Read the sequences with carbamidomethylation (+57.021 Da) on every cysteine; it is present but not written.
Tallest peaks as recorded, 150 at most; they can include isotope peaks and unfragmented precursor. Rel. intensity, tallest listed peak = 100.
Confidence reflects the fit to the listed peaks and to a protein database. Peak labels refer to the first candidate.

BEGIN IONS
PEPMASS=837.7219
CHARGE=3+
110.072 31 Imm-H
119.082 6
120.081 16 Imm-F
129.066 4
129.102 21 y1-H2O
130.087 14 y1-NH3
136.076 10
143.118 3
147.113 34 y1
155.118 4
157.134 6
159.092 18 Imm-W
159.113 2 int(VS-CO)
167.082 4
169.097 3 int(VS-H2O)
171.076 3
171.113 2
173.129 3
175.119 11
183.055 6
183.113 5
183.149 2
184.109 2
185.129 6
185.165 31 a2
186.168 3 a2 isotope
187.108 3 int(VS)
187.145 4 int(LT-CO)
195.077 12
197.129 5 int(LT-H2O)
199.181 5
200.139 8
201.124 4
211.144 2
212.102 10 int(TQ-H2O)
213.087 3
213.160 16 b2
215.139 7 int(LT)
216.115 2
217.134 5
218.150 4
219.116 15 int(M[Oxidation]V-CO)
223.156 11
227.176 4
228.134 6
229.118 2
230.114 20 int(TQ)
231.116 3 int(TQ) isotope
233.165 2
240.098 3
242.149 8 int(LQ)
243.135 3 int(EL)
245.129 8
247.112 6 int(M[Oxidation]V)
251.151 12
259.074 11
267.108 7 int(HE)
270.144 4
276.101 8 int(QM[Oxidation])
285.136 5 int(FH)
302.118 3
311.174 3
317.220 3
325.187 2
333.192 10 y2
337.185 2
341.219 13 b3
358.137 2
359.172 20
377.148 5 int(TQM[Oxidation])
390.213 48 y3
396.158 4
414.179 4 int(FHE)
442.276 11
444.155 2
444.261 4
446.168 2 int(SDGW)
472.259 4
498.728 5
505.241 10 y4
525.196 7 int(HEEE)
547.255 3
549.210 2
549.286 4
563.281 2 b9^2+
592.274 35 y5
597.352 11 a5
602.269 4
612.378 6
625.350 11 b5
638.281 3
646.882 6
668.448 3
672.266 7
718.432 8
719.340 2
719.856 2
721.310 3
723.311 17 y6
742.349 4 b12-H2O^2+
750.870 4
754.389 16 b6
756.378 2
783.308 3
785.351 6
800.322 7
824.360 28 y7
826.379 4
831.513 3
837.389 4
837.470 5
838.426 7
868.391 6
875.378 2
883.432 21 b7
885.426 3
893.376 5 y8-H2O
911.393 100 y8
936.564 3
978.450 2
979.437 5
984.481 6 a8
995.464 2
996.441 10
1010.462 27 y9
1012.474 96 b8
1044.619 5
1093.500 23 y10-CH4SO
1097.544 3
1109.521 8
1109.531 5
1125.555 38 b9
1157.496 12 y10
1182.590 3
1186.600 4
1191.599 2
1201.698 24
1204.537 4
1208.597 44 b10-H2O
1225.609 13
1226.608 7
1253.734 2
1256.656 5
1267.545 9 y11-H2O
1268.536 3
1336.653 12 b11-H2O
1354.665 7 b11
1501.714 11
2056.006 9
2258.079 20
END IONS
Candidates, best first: {"VLQFHEEELTQM[Oxidation]VSTMSDGWK": 0.99}
Mods: oxidation on M12
Elemental formula: C109H167N27O37S2
Monoisotopic mass: 2510.1458 Da
Share of listed intensity explained: 65%
Bond coverage: 17 of 20
Order not shown by the fragments: V1-L2, F4-H5, T10-Q11

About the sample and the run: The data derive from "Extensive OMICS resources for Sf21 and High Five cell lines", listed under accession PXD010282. Organisms in this study: Spodoptera frugiperda and Trichoplusia ni. Recorded for this sample: strain: Sf21; material: cells; extract: tryptic peptides, high pH reversed-phase prefractionated; method: MaxQuant Andromeda peak list, HCD FTMS. enzyme=trypsin. Processing: isotope clusters collapsed and converted to charge 1; other peaks left as measured.